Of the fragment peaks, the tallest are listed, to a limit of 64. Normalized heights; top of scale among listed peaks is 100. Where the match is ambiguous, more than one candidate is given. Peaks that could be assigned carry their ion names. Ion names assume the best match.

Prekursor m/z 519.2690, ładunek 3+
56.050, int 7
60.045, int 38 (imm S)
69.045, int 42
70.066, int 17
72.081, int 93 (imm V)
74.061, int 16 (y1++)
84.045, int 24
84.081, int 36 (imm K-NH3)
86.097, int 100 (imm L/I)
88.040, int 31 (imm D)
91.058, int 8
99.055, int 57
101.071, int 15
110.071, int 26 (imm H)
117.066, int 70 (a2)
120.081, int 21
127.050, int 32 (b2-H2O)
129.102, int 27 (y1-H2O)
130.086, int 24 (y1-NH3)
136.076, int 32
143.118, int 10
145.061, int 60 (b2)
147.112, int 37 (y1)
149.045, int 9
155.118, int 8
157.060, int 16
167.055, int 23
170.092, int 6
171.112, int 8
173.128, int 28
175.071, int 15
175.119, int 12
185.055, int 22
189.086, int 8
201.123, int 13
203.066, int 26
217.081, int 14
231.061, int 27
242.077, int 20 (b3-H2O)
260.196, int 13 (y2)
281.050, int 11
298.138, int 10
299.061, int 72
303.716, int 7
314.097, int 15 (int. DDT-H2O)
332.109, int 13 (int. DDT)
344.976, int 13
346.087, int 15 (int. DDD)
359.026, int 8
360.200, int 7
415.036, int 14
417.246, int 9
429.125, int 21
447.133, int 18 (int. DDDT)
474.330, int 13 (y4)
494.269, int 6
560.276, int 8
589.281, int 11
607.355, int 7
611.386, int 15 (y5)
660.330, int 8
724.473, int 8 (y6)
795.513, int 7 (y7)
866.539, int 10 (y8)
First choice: GSDDDTVAALHTLLK - secure, 99%
Modified residues: none
Formula: C66H110N18O25
Precursor error: -2.4 ppm
Intensity explained: 52%
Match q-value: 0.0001
Order not shown by the fragments: G1-S2, D3-V7, T12-L13

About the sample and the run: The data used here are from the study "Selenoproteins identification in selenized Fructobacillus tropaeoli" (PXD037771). Sample organism: Fructobacillus tropaeoli. Sample conditions: strain: CRL 2034; material: cell-free extract; medium: MRSf; time: 24 h growth; extract: size-exclusion chromatography selenium peak fraction, trypsin digest. The proteins were cleaved with trypsin. The measurements used Q Exactive HF as the mass spectrometer and HCD for fragmentation.